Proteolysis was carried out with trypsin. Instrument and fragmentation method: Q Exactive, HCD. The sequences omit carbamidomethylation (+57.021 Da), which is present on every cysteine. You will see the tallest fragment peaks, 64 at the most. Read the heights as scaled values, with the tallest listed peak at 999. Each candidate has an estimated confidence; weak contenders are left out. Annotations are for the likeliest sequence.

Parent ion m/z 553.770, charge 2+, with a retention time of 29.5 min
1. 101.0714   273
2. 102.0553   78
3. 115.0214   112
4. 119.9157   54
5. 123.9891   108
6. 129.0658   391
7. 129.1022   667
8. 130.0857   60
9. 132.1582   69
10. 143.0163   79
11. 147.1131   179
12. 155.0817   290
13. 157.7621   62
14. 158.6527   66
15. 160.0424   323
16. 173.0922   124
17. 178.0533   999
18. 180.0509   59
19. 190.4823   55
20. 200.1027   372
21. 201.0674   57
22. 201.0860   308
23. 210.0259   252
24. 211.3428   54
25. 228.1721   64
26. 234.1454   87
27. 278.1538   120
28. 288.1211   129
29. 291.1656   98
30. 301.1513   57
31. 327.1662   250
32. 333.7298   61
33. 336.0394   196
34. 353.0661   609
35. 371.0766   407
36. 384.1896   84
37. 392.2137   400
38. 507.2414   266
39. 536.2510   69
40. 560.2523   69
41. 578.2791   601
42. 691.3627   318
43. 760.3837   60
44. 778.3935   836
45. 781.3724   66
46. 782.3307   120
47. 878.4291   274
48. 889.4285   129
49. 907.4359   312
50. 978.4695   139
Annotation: 147.1131 is y1 +K, 234.1454 is y2 +S, 291.1656 is y3 +G, 392.2137 is y4 +T, 507.2414 is y5 +D, 578.2791 is y6 +A, 691.3627 is y7 +I, 778.3935 is y8 +S, 907.4359 is y9 +E, 978.4695 is y10 +A, 129.0658 is b2 +GA, 200.1027 is b3 +A, 129.1022 is y1-H2O, 130.0857 is y1-NH3, 760.3837 is y8-H2O, 889.4285 is y9-H2O, 101.0714 is a2, 173.0922 is internal-AE-CO, 201.0860 is internal-AE, 288.1211 is internal-AES, 102.0553 is E immonium
Putative peptide: GAAESIADTGSK
Chance of being right: 0.99
Close rivals: none found
Modifications: none; Calculated mass: 1105.5251 Da; Matched intensity: 53%; Backbone bonds with an ion: 10 of 11; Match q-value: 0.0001; Order not shown by the fragments: G1-A2